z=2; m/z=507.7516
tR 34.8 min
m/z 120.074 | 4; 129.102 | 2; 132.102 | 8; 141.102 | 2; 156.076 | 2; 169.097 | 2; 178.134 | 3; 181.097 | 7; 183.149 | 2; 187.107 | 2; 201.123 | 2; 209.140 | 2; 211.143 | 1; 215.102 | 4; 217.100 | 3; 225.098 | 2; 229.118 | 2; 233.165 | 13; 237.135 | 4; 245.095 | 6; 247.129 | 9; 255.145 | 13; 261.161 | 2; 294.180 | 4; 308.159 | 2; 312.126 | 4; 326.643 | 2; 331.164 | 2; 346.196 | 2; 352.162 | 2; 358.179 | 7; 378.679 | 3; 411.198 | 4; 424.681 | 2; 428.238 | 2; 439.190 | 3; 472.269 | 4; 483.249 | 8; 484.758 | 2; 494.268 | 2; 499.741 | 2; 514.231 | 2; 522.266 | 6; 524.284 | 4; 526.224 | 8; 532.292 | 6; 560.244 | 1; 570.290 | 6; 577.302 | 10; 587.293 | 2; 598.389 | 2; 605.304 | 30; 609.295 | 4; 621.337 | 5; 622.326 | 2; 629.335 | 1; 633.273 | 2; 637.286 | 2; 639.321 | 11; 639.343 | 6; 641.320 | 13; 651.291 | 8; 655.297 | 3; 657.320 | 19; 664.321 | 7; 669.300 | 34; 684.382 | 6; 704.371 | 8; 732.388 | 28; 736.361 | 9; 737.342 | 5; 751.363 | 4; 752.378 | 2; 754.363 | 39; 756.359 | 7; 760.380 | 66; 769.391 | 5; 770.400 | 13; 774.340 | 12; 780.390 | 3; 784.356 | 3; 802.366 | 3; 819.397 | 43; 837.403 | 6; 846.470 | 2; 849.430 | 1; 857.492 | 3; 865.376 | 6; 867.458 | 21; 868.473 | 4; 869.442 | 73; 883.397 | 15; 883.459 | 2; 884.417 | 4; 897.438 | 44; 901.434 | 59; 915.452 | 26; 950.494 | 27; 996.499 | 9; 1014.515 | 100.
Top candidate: M[Oxidation]PISSHVDL, probability 99%
Chemical formula: C43H71N11O15S
Error: +3.4 ppm
Matched intensity: 25%
Bond coverage: 7 of 8
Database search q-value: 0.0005
Stretches of unproven order: S5-H6
Labelled peaks: 819.397 b8-64 | 669.300 b6 | 605.304 b6-64 | 867.458 y8 | 657.320 y6 | 883.397 b8 | 770.400 y7 | 247.129 y2 | 651.291 b6-18 | 704.371 b7-64 | 132.102 y1 | 358.179 b3 | 181.097 b2-64 | 570.290 y5 | 245.095 b2 | 294.180 b3-64 | 217.100 a2 | 514.231 b5-18 | 229.118 y2-18 | 346.196 y3

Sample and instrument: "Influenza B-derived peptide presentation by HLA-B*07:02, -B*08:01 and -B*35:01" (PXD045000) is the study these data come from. In terms of species, the sample is from Homo sapiens. Experimental condition: strain: C1R.B*07:02; material: B-lymphoblastoid cells; genotype: transfected with HLA-B*07:02; treatment: uninfected; extract: HLA class I peptides immunopurified with W6/32 antibody; fraction: pool 7. Data were acquired on peptides that had not been treated with a protease. Instrument used: Q Exactive.